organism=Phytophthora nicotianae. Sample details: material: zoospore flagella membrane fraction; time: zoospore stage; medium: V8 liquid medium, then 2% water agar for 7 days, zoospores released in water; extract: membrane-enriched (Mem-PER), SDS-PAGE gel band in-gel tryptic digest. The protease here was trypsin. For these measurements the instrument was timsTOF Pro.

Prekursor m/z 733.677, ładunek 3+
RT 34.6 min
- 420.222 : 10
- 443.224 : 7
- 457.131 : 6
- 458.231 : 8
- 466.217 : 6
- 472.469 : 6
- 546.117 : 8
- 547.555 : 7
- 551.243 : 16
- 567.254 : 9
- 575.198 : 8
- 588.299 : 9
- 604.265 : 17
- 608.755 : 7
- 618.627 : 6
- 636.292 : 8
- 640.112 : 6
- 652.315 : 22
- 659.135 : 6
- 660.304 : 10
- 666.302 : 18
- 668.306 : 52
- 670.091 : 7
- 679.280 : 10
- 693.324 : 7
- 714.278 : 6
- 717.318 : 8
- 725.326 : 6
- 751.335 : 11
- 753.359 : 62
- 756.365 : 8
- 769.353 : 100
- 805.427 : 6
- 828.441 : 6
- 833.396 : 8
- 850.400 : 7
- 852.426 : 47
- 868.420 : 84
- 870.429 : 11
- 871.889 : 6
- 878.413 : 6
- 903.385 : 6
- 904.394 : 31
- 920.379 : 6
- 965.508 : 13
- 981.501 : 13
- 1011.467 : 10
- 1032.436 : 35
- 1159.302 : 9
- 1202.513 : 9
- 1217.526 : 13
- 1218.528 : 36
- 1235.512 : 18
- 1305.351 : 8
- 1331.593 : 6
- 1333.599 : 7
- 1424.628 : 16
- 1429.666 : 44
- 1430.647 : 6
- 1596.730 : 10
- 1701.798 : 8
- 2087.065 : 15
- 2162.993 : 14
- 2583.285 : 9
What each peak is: y4 420.222, y5 567.254, y6 668.306, y7 769.353, y8 868.420, y9 981.501, b5 458.231, b9 903.385, b10 1032.436, b11 1218.528, b12 1331.593, b13 1430.647, y7-H2O 751.335, y8-H2O 850.400, y14-NH3 1596.730
Best hit: TGEGLQEGMEWIVTTM[Oxidation]STGR
Confidence: 0.90
Other contenders: none
Modified residues: oxidation on M16
Formula: C91H147N25O34S2
Calculated monoisotopic mass: 2197.9984 Da
Matched intensity: 40%
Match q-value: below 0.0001
Species: Phytophthora nicotianae
Observed mass: 2198.009 Da
Stretches of unproven order: T1-L5, Q6-M9, S17-R20